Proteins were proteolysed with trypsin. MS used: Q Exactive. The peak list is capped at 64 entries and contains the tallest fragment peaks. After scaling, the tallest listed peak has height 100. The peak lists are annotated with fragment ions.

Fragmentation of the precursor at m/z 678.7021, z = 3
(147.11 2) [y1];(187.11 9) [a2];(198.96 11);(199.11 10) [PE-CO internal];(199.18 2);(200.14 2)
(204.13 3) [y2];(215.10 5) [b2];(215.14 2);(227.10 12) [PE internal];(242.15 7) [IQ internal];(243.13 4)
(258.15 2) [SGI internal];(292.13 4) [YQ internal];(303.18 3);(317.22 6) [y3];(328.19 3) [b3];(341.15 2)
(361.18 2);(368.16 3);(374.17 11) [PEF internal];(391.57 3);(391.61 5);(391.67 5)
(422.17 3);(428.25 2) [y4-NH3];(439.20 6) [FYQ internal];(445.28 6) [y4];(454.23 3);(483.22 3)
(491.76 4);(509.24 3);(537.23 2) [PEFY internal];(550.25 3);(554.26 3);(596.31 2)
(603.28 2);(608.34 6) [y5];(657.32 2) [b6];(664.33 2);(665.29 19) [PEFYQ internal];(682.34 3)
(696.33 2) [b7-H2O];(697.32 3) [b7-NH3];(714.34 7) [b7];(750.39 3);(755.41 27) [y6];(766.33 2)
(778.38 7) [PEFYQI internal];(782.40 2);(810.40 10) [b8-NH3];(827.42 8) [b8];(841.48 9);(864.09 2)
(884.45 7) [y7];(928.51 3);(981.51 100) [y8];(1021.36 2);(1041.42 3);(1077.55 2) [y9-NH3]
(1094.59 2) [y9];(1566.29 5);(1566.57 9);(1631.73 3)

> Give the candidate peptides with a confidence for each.
DVIQNSGILIPEFYQIGK - 0.99

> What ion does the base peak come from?
mz=981.51; ion=y8; description=the last 8 residues (PEFYQIGK), charge 1+

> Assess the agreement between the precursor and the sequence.
Since the calculated m/z is 678.7017, the error works out to +0.6 ppm.